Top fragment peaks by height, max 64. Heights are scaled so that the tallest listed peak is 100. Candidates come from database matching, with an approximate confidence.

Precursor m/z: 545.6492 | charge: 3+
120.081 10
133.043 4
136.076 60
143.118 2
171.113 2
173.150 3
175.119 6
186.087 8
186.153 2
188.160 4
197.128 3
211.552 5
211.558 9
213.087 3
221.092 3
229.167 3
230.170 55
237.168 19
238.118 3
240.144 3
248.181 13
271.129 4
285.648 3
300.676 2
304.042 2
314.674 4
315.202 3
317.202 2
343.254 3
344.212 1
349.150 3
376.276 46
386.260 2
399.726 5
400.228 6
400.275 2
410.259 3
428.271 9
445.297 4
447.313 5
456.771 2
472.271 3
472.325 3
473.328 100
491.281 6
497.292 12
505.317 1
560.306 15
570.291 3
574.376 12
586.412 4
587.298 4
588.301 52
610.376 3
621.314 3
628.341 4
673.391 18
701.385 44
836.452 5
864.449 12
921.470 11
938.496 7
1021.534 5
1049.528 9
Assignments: 376.276 y1 +K[TMT6plex] | 473.328 y2 +P | 237.168 y2(2+) | 586.412 y3 +L | 428.271 b2 +[TMT6plex]-PT | 588.301 b3 +C[Carbamidomethyl] | 701.385 b4 +L | 864.449 b5 +Y | 921.470 b6 +G | 1049.528 b7 +Q | 410.259 b2-18 | 570.291 b3-18 | 400.275 a2 | 560.306 a3 | 673.391 a4 | 836.452 a5 | 1021.534 a7 | 186.087 int. GQ | 221.092 int. YG | 349.150 int. YGQ | 133.043 imm(C(cam)) | 136.076 imm(Y) | 230.170 cleaved tag
Peptide call: [TMT6plex]-PTC[Carbamidomethyl]LYGQLPK[TMT6plex] (99%)
PTMs: a TMT 6/10/11-plex tag on the N-terminus, carbamidomethylation on C3 and a TMT 6/10/11-plex tag on K10
Monoisotopic mass: 1633.9267 Da
Mass error: -0.6 ppm
Intensity explained: 73%
Bond coverage: 8 of 9
Neutral mass: 1633.926 Da

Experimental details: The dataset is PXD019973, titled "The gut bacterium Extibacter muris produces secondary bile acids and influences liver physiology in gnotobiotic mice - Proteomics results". The sample analysed here came from Mus musculus. The digestion used trypsin. Mass spectrometer: Q Exactive HF.